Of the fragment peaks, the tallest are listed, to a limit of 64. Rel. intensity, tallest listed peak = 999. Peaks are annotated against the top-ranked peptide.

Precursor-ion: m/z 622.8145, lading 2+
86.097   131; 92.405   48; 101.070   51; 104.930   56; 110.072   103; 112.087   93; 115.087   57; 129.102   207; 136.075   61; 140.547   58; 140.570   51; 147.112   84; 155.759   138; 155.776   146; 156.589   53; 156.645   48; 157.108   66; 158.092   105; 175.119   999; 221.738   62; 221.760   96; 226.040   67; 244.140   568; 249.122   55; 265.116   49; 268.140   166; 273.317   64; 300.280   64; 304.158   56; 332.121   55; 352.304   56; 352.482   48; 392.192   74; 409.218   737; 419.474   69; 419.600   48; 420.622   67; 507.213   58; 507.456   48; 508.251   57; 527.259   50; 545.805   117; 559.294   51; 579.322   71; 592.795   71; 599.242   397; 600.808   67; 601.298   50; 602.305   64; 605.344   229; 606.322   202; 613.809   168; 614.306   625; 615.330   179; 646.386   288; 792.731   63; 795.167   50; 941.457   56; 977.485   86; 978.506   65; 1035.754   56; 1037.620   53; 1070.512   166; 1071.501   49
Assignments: y_1 175.12, y_2 304.16, y_5 646.39, y_8 977.49, b_2 268.14, b_5 599.24, b_8 941.46, b_9 1070.51, y_1-H2O 157.11, y_1-NH3 158.09, parent-H2O^2 613.81, parent-NH3^2 614.31, imm(L/I) 86.10, imm(Q) 101.07, imm(R-NH3) 112.09
Likeliest peptide: [Gln->pyro-Glu]-QRESDITKER
Estimated confidence: 90%
Could also be: none in contention
Mods: cyclisation to pyroglutamate on the N-terminus
Elemental formula: C50H85N17O20
Calculated mass: 1243.6157 Da
Cleavages seen: 4 of 9
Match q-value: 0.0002
Protein: T-complex protein 1 subunit alpha (TCP1, P17987)
Position in protein: 265-274
Protein's organism: Homo sapiens
Precursor neutral mass: 1243.614 Da
Order taken from the database: Q1-R2, E3-D5, I6-K8

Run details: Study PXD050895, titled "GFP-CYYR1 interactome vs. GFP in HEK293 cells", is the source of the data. Biological source: Homo sapiens. Conditions of this sample: strain: HEK293; material: cell lysate; extract: GFP-Trap affinity pull-down. The digest was prepared with trypsin. Instrument = Q Exactive HF-X; fragmentation = HCD.